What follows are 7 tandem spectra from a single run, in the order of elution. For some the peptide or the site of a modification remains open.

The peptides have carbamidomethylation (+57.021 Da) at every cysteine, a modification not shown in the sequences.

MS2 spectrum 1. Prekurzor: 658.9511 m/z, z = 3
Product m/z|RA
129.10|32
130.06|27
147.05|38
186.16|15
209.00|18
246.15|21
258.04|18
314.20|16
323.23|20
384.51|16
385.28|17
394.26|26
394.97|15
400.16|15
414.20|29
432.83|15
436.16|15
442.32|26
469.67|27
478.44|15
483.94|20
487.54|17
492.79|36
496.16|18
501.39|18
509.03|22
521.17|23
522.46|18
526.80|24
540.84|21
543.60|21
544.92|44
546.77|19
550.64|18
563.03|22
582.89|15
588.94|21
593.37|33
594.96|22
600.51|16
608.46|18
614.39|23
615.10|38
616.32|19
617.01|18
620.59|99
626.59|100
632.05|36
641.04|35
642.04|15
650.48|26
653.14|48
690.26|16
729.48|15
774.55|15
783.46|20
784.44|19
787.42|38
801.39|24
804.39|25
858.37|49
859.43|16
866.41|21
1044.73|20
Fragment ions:
mz,ion
147.05,y1
521.17,y5
787.42,y7
858.37,y8
501.39,y13+++
641.04,b5
509.03,b8++
129.10,y1-H2O
690.26,b6-H3PO4
804.39,b7-H3PO4
614.39,b11-H3PO4++
729.48,b13-H3PO4++
801.39,b15-H3PO4++
258.04,a2 or y2-H2O
626.59,p-H3PO4+++
653.14,p-H2O+++
642.04,b5 isotope
859.43,y8 isotope
Proposed sequence: ERTSS[Phospho]FNNTAHETGSEK
Probability: 0.40
Not ruled out: ERTS[Phospho]SFNNTAHETGSEK 0.35; ERT[Phospho]SSFNNTAHETGSEK 0.20; ERTSSFNNT[Phospho]AHETGSEK 0.05
Protein: Inhibitory regulator protein IRA2 (IRA2, P19158)

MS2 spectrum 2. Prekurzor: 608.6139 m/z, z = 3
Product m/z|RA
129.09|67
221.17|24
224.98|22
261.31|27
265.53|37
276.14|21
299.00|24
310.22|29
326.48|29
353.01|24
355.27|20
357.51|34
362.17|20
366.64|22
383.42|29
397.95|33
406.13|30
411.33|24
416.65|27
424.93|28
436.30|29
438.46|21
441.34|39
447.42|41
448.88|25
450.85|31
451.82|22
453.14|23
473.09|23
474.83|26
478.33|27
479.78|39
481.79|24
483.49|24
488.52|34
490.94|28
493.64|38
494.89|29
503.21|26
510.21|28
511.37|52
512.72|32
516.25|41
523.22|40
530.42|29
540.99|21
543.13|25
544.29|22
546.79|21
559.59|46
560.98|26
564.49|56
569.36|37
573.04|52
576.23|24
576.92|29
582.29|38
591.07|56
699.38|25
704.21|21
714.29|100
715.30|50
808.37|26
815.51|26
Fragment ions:
mz,ion
530.42,y4
714.29,y6
310.22,b6++
699.38,b7-NH3
576.23,p-H3PO4+++
715.30,y6 isotope
Proposed sequence: KTSQSSPNVT[Phospho]PSHMSR
Probability: 0.40
Not ruled out: KTSQSS[Phospho]PNVTPSHMSR 0.20; KT[Phospho]SQSSPNVTPSHMSR 0.15; KTS[Phospho]QSSPNVTPSHMSR 0.10
Protein: Transcriptional activator protein DAL81 (DAL81, P21657)

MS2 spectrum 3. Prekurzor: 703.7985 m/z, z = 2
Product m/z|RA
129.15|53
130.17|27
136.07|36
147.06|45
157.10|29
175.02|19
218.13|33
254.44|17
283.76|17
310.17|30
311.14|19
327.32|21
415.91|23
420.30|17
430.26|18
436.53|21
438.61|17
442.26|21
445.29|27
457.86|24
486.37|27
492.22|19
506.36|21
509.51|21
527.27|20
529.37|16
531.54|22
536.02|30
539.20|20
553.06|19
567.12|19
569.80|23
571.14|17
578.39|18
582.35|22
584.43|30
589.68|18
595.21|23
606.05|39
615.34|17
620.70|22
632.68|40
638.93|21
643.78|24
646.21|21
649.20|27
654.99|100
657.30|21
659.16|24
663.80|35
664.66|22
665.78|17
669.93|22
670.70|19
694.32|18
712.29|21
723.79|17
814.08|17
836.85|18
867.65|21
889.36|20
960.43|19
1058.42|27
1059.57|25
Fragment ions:
mz,ion
147.06,y1
218.13,y2
420.30,y4
1058.42,b9
327.32,b3-H3PO4
442.26,b4-H3PO4
889.36,b8-H3PO4
445.29,b8-H3PO4++
960.43,b9-H3PO4
129.15,a1
310.17,a2
654.99,p-H3PO4++
Proposed sequence: RT[Phospho]SDGNFEAMAK
Probability: 0.90
Not ruled out: RTS[Phospho]DGNFEAMAK 0.05
Modified residues: phosphorylation on T2
Precursor mass error: +9.0 ppm
Protein: GTPase-activating protein GYP1 (GYP1, Q08484)
Residues the ladder does not order: R1-E8

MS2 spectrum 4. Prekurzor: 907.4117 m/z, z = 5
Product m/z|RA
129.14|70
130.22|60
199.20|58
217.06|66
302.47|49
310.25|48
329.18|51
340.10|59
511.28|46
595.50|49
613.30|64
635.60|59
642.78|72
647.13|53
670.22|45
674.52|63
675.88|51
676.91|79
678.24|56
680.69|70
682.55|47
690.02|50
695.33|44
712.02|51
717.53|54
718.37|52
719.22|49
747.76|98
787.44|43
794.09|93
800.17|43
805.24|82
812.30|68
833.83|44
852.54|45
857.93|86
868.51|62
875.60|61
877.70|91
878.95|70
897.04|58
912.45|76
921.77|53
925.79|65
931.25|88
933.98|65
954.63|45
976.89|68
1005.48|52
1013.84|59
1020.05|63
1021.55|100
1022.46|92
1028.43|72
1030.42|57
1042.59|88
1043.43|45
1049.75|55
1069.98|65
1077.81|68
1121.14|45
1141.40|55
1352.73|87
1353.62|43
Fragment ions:
mz,ion
674.52,y6
787.44,y7
1021.55,y9
1352.73,y12
931.25,y25+++
129.14,y1-H2O
217.06,a2
1353.62,y12 isotope
Proposed sequence: [Acetyl]-SDTEKDKDVPM[Oxidation]VDSHEATEEPPTTSTNT[Phospho]PSFPHLAQEQAK
Probability: 0.20
Not ruled out: [Acetyl]-SDTEKDKDVPM[Oxidation]VDS[Phospho]HEATEEPPTTSTNTPSFPHLAQEQAK 0.10; [Acetyl]-S[Phospho]DTEKDKDVPM[Oxidation]VDSHEATEEPPTTSTNTPSFPHLAQEQAK 0.10; [Acetyl]-SDTEKDKDVPM[Oxidation]VDSHEATEEPPTTS[Phospho]TNTPSFPHLAQEQAK 0.10

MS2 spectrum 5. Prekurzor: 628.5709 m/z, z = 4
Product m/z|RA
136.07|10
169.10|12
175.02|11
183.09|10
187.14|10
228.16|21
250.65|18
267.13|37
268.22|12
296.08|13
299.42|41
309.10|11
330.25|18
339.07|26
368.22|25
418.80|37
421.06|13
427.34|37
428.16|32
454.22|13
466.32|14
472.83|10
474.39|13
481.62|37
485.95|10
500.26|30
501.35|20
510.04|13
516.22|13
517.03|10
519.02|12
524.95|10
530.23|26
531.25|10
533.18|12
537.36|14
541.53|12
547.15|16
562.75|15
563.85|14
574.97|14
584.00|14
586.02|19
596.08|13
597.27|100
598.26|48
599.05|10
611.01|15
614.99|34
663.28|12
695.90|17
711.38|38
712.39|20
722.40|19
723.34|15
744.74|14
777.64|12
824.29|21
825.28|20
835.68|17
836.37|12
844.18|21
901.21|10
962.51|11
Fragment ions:
mz,ion
175.02,y1
500.26,y4
250.65,y4++
597.27,y5
299.42,y5++
711.38,y6
267.13,b2
368.22,b3
481.62,b8++
901.21,b15++
614.99,b11-H3PO4++
136.07,immonium Y
598.26,y5 isotope
Proposed sequence: HETPLNIRPTS[Phospho]PYTLNPPVER
Probability: 0.55
Not ruled out: HET[Phospho]PLNIRPTSPYTLNPPVER 0.25; HETPLNIRPT[Phospho]SPYTLNPPVER 0.15
Protein: GTP cyclohydrolase 1 (FOL2, P51601)

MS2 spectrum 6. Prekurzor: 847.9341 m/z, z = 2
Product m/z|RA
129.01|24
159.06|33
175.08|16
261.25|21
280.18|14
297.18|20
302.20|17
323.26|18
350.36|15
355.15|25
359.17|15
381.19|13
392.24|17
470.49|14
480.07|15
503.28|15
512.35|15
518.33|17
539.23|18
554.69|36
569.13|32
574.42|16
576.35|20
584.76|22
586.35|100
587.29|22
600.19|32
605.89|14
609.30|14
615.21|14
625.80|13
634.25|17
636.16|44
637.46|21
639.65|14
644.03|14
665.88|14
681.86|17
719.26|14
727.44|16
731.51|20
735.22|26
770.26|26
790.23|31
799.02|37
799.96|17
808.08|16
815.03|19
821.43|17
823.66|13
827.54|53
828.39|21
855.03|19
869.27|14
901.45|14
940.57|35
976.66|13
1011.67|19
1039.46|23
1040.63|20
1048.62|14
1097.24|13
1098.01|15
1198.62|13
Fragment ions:
mz,ion
175.08,y1
586.35,y5
827.54,y8
940.57,y9
1039.46,y10
359.17,y3-NH3
480.07,b4-H2O
554.69,b12-H3PO4++
770.26,y7 or b8-H3PO4
799.02,p-H3PO4++
587.29,y5 isotope
828.39,y8 isotope
Proposed sequence: KS[Phospho]DSGTVLGAIPLNSR
Probability: 0.60
Not ruled out: KSDS[Phospho]GTVLGAIPLNSR 0.30; KSDSGT[Phospho]VLGAIPLNSR 0.05
Protein: AN1-type zinc finger protein TMC1 (TMC1, Q08422)

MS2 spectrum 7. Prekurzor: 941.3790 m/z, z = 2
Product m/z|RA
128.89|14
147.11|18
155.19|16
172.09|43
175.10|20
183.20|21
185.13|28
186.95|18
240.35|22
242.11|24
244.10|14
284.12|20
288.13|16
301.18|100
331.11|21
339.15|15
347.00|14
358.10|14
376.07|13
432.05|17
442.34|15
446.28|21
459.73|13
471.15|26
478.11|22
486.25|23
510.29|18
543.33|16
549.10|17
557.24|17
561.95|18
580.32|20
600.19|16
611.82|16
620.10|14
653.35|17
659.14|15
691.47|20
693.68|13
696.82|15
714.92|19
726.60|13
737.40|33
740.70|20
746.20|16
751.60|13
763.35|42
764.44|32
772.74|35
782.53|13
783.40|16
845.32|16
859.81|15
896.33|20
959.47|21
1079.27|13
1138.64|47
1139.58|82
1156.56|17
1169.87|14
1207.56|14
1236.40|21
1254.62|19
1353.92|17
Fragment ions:
mz,ion
175.10,y1
288.13,y2
1139.58,y8
1236.40,y9
172.09,b2
301.18,b3
432.05,b4
763.35,y6-H3PO4
1138.64,y9-H3PO4
284.12,b3-NH3
Proposed sequence: NGEMVDPYDYENS[Phospho]LR
Probability: 0.99
Modified residues: phosphorylation on S13
Precursor mass error: +7.8 ppm
Protein: Chitin synthase 1 (CHS1, P08004)
Residues the ladder does not order: N1-G2, V5-D6, Y8-S13

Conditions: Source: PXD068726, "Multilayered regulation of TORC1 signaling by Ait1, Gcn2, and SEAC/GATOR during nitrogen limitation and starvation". The sample under study is from Saccharomyces cerevisiae. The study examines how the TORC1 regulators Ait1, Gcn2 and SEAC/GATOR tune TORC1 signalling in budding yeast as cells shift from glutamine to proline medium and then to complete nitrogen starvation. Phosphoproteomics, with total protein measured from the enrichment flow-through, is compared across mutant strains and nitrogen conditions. Proteins were digested with trypsin. MS instrument: Orbitrap Fusion Lumos. MS2 resolution: low (0.5 m/z tolerance).